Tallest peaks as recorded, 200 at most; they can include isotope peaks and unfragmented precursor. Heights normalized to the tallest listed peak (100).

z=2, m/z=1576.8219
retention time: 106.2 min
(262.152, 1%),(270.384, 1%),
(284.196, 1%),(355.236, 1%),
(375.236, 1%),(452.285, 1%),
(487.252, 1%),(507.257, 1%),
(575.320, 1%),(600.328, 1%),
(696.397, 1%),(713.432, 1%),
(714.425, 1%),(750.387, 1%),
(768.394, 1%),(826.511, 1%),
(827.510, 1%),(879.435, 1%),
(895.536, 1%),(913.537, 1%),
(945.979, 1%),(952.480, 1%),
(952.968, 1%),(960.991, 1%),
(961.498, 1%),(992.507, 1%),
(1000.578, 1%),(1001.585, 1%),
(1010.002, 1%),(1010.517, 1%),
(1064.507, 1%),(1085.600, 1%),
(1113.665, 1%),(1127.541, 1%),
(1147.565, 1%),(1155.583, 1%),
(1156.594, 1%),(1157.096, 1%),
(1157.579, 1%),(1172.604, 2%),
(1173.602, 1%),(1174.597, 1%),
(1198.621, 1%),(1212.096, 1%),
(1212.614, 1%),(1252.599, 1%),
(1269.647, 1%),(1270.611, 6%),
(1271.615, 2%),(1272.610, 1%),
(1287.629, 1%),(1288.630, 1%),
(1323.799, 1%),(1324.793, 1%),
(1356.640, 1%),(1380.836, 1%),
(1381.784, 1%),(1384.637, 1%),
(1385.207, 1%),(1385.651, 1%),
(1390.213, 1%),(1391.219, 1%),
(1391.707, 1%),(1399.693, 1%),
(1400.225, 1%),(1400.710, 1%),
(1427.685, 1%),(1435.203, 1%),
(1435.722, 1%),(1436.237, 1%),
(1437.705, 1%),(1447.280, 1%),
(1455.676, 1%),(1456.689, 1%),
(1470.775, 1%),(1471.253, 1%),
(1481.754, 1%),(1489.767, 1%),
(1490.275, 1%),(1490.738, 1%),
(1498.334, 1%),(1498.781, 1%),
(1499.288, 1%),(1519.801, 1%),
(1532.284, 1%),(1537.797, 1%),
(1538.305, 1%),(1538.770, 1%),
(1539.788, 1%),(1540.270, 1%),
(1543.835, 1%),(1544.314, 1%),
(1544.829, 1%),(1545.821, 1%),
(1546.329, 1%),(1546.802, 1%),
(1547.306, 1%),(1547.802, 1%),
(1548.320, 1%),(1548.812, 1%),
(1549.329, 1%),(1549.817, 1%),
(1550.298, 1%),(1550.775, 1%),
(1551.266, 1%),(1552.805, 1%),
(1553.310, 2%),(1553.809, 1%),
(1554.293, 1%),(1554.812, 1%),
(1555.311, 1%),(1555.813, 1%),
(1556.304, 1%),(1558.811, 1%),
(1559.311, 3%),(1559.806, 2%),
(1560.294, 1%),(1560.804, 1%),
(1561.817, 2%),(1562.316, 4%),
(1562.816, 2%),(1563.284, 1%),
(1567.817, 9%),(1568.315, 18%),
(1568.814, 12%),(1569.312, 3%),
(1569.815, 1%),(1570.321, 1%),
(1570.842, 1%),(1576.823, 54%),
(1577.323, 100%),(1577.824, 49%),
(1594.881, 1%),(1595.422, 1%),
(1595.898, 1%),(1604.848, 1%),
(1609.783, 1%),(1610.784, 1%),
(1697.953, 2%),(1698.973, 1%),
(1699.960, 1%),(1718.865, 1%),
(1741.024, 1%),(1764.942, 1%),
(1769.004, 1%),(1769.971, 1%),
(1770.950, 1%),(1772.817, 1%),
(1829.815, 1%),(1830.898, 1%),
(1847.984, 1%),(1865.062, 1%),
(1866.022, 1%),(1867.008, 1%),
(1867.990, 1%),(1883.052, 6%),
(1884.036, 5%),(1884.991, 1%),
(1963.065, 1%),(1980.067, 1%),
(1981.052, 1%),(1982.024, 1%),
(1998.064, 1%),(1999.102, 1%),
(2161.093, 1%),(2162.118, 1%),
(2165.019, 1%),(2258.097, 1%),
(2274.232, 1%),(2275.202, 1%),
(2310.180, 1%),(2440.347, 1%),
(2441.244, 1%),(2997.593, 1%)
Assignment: LVAAPLFELYDNAPGYGPIISSLPQLLSR + a calcium ion in place of two protons (+37.947 Da) (site open)
How sure: highly likely
Protein's organism: Homo sapiens | Observed mass: 3151.629 Da
Interpreted peaks:
m/z 1577.323: precursor^2 isotope
m/z 1576.823: precursor^2
m/z 1577.824: precursor^2 2nd isotope
m/z 1568.315: precursor-18^2 isotope
m/z 1568.814: precursor-18^2 2nd isotope
m/z 1567.817: precursor-18^2
m/z 1883.052: y18
m/z 1270.611: b11
m/z 1569.312: precursor-18^2 3rd isotope
m/z 1271.615: b11 isotope
m/z 1697.953: y16
m/z 1866.022: y18-17
m/z 713.432: y6
m/z 1455.676: b13
m/z 1769.004: y17
m/z 1384.637: b12
m/z 1981.052: y19-17
m/z 1380.836: y13
m/z 2441.244: y22
m/z 826.511: y7
m/z 1323.799: y12
m/z 1385.651: b12 isotope
m/z 1272.610: b11 2nd isotope
m/z 1252.599: b11-18
m/z 1829.815: b17
m/z 1399.693: y25^2
m/z 1000.578: y9
m/z 913.537: y8
m/z 879.435: b8
m/z 895.536: y8-18
m/z 1998.064: y19
m/z 1155.583: b10
m/z 1324.793: y12 isotope
m/z 1113.665: y10
m/z 2274.232: y21
m/z 1456.689: b13 isotope
m/z 262.152: y2
m/z 992.507: b9
m/z 1980.067: y19-18
m/z 1212.614: y22-17^2
m/z 375.236: y3
m/z 1427.685: a13
m/z 1001.585: y9 isotope
m/z 1772.817: b16
m/z 696.397: y6-17
m/z 1212.096: y22-18^2
m/z 1865.062: y18-18
m/z 2161.093: y20
m/z 1609.783: b15
m/z 452.285: b5
m/z 1610.784: b15 isotope
m/z 1435.203: y26^2
m/z 284.196: b3
m/z 827.510: y7 isotope
m/z 355.236: b4

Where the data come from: Taxonomy: Homo sapiens. The sample: material: anti-Flag immunoprecipitate from whole-cell lysate; extract: Flag affinity pull-down, SDS-PAGE gel bands. The protein sample was treated with trypsin for digestion. Note that the data were acquired on Q Exactive HF with HCD fragmentation.